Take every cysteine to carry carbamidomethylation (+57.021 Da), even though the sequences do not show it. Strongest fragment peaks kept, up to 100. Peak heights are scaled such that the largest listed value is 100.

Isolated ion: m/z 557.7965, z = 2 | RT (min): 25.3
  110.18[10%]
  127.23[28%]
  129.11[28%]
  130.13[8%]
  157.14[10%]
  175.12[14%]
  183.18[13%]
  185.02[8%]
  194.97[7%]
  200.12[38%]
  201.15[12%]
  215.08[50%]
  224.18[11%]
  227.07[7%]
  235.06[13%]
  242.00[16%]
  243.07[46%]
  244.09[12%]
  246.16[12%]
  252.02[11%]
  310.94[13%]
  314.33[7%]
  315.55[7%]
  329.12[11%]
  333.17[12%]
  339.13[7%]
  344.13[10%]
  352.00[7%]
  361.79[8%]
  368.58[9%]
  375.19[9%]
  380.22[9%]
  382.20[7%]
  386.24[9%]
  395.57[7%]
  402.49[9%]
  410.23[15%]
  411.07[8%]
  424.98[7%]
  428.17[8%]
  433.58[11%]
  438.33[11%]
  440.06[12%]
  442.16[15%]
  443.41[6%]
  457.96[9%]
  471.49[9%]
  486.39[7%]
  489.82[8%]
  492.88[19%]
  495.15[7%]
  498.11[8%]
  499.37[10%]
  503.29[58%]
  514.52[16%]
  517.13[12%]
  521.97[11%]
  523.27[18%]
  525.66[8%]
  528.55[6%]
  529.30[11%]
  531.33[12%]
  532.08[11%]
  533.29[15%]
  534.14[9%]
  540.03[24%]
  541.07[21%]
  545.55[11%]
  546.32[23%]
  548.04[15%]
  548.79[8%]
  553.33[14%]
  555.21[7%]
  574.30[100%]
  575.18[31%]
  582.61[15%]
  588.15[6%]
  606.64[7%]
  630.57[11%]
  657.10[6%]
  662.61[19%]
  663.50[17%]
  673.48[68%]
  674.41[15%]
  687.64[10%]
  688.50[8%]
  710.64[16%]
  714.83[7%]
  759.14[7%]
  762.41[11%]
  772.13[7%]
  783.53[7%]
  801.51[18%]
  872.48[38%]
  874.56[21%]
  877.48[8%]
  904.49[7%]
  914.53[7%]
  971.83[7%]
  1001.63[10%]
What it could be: {"LEAQVAGAEAR": "99%"}
Matched intensity: 36% | Precursor neutral mass: 1113.578 Da | Order not fixed by the main ion series: G7-A8
Annotated peaks: [(175.12, "y1"), (246.16, "y2"), (375.19, "y3"), (503.29, "y5"), (574.30, "y6"), (673.48, "y7"), (801.51, "y8"), (872.48, "y9"), (1001.63, "y10"), (243.07, "b2"), (314.33, "b3"), (442.16, "b4"), (157.14, "y1-H2O"), (783.53, "y8-H2O"), (523.27, "b5-H2O"), (215.08, "a2"), (575.18, "y6 13C"), (674.41, "y7 13C")]

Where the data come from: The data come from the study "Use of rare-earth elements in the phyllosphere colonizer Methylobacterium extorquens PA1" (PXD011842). In terms of species, the sample is from Methylorubrum extorquens PA1. Sample details: strain: PA1; material: bacterial cells. Enzyme used for proteolysis: trypsin. Fragmentation: HCD; instrument: Orbitrap Fusion. MS2 resolution: low (0.5 m/z tolerance).